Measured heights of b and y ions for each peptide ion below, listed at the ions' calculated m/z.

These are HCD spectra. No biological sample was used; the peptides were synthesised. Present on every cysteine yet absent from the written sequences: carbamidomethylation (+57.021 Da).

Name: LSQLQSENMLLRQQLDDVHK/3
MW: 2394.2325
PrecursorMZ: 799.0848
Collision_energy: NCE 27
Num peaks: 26
147.113 83 y1
201.123 135 b2
284.172 104 y2
329.182 354 b3
383.240 94 y3
442.266 187 b4
498.267 135 y4
569.802 166 y9 2+
570.325 156 b5
626.344 83 y10 2+
682.886 62 y11 2+
707.380 42 b12 2+
726.378 302 y6
748.406 94 y12 2+
805.428 229 y13 2+
869.949 156 y14 2+
913.465 978 y15 2+
977.494 999 y16 2+
982.495 31 y8
1031.483 31 b9
1034.036 749 y17 2+
1098.066 208 y18 2+
1125.071 31 b19 2+
1138.596 31 y9
1141.582 166 y19 2+
1144.567 31 b10

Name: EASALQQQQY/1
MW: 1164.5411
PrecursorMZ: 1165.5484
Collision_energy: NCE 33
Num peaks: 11
182.081 221 y1
201.087 314 b2
288.119 395 b3
310.140 511 y2
359.156 999 b4
438.198 197 y3
472.240 837 b5
566.257 221 y4
600.299 674 b6
728.357 616 b7
856.416 290 b8

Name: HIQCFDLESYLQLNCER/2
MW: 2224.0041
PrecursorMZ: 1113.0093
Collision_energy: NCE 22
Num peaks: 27
175.119 140 y1
251.150 999 b2
379.209 260 b3
464.192 150 y3
539.240 150 b4
578.235 529 y4
686.308 300 b5
691.319 250 y5
801.335 519 b6
819.378 390 y6
914.419 290 b7
932.462 300 y7
987.938 340 y15 2+
1043.462 500 b8
1044.480 470 y16 2+
1095.525 639 y8
1130.494 180 b9
1182.557 390 y9
1293.557 260 b10
1311.600 180 y10
1406.641 260 b11
1424.684 370 y11
1534.699 160 b12
1539.711 200 y12
1647.784 210 b13
1846.810 210 y14
1974.868 430 y15

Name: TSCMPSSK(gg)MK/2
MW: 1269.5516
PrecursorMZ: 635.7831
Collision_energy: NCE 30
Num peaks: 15
147.113 30 y1
189.087 50 b2
278.153 20 y2
349.118 180 b3
396.208 60 y6 2+
461.728 10 y7 2+
480.158 20 b4
520.291 20 y3
541.743 40 y8 2+
585.259 20 y9 2+
607.323 30 y4
694.355 60 y5
791.408 999 y6
922.448 190 y7
1082.479 100 y8